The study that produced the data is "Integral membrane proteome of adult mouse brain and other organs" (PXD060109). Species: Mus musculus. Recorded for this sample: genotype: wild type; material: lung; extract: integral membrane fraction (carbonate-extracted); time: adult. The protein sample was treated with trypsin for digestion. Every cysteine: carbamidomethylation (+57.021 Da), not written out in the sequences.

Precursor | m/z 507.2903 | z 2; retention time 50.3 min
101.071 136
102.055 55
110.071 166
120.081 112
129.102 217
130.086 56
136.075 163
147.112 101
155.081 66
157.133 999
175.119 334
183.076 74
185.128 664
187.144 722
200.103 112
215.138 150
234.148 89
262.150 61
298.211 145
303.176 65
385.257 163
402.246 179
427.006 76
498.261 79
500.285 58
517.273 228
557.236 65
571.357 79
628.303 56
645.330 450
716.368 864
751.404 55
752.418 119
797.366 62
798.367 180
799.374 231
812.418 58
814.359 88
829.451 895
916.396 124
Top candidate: AILAQDVQR
ID confidence: 0.99
Other possibilities: n/a
PTMs: none
Calculated mass: 1012.5665 Da
Mass error: -0.5 ppm
Matched intensity: 60%
Protein: Adhesion G protein-coupled receptor F5 (Adgrf5, G5E8Q8)
Neutral mass: 1012.566 Da
Ion assignments:
Q immonium	101.071
a2	157.133
y1	175.119
b2	185.128
int. AQ	200.103
b3	298.211
y2	303.176
y3	402.246
y4	517.273
y5-NH3	628.303
y5	645.330
y6	716.368
y7-NH3	812.418
y7	829.451